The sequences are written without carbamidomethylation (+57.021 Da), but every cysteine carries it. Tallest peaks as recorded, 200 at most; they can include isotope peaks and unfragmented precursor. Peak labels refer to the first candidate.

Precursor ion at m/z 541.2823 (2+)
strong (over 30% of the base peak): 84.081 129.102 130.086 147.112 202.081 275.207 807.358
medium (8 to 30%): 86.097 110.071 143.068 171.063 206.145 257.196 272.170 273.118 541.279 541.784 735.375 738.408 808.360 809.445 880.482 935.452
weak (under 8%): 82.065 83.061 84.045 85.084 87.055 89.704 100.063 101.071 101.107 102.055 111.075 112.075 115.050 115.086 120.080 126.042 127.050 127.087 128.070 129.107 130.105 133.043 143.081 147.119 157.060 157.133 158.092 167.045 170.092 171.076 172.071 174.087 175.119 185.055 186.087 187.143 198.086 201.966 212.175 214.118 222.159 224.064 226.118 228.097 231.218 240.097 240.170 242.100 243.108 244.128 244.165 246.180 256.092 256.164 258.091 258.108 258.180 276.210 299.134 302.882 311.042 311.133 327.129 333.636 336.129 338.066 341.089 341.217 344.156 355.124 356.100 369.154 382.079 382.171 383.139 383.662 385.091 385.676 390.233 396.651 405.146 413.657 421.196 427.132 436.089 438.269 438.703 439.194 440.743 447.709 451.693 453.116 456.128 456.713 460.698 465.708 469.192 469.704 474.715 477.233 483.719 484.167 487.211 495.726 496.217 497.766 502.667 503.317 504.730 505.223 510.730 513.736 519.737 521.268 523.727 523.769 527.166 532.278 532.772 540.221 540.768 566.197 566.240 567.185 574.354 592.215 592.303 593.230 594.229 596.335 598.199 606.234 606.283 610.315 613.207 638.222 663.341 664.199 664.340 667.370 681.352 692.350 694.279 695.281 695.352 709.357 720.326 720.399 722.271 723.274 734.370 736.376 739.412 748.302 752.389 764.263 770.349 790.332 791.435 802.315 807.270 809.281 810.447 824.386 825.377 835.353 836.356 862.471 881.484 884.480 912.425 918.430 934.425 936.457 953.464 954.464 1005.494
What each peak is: nothing assigned
Likeliest peptide: no confident match
Precursor neutral mass: 1080.550 Da

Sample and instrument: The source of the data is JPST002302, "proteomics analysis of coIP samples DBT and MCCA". In terms of species, the sample is from Mus musculus. Experimental condition: genotype: wild type; treatment: anti-DBT antibody pull-down. Proteins were subjected to digestion with trypsin. Fragmentation: HCD; instrument: Q Exactive.